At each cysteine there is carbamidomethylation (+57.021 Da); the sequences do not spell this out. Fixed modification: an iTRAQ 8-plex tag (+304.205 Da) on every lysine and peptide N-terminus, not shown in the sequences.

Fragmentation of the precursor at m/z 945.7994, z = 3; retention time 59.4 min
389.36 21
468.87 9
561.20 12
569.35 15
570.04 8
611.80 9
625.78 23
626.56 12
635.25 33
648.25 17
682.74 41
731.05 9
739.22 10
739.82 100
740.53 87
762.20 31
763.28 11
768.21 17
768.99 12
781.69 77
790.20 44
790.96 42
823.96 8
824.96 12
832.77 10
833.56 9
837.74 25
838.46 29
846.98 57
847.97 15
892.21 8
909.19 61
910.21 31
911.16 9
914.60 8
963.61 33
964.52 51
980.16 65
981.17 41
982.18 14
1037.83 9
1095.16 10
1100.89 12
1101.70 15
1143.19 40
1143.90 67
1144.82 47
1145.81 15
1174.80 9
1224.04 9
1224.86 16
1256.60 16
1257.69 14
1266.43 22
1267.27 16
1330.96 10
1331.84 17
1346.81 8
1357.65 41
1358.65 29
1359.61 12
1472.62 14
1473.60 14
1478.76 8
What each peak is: 561.20 [y5], 648.25 [y6], 762.20 [y7], 909.19 [y8], 980.16 [y9], 1143.19 [y10], 1256.60 [y11], 1357.65 [y12], 1472.62 [y13], 1100.89 [y18++], 635.25 [b3], 569.35 [b6++], 625.78 [b7++], 682.74 [b8++], 1478.76 [b9], 739.82 [b9++], 790.20 [b10++], 846.98 [b11++], 1037.83 [b14++], 1224.04 [b18++], 1330.96 [b20++], 892.21 [y8-NH3], 763.28 [y7 13C], 910.21 [y8 13C], 981.17 [y9 13C], 1257.69 [y11 13C], 1358.65 [y12 13C], 1473.60 [y13 13C]
Assignment: NTDRQW(diox)LIDTLYAFNSGDVDR, fairly high, 85%; or another sequence or form, very low, 15%
Theoretical neutral mass: 2834.3778 Da
Intensity explained: 50%
Bonds covered: 14 of 20
Measured neutral mass: 2834.376 Da
Residues whose order the peaks leave open: N1-D3, R4-W6, G17-D18, V19-D20

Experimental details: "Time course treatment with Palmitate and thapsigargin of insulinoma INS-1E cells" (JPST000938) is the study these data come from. Sample species: Rattus rattus. Sample conditions: material: INS-1E insulinoma cells; strain: INS-1E. The enzyme used for digestion was trypsin. Instrument: LTQ Orbitrap Velos, CID. Fragments were measured at unit resolution, so match them within 0.5 m/z.